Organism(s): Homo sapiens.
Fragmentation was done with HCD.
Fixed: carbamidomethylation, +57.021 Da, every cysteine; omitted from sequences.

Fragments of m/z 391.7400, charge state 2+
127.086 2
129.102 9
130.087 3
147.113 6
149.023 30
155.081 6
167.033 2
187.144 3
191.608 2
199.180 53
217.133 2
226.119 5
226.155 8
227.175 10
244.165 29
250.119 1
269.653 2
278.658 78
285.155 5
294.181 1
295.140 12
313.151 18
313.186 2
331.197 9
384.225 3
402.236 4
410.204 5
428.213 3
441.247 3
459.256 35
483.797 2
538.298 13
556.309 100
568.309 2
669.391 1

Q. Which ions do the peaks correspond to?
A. y1 (147.113), y2 (244.165), y3 (331.197), y4 (402.236), y5 (459.256), y6 (556.309), y6^2 (278.658), y7 (669.391), b2 (227.175), y1-H2O (129.102), y1-NH3 (130.087), y2-H2O (226.155), y3-H2O (313.186), y4-H2O (384.225), y5-H2O (441.247), y6-H2O (538.298), y6-H2O^2 (269.653), a2 (199.180), PG-CO internal (127.086), PG internal (155.081), PGA internal (226.119), PGAS internal (313.151), PGASP internal (410.204)

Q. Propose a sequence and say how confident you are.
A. LLPGASPK
Confidence in the match: probable, 90%

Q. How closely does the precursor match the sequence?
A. A theoretical m/z of 391.7422 puts the error at -5.5 ppm.

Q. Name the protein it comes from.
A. CapZ-interacting protein (RCSD1, Q6JBY9), residues 100 to 107.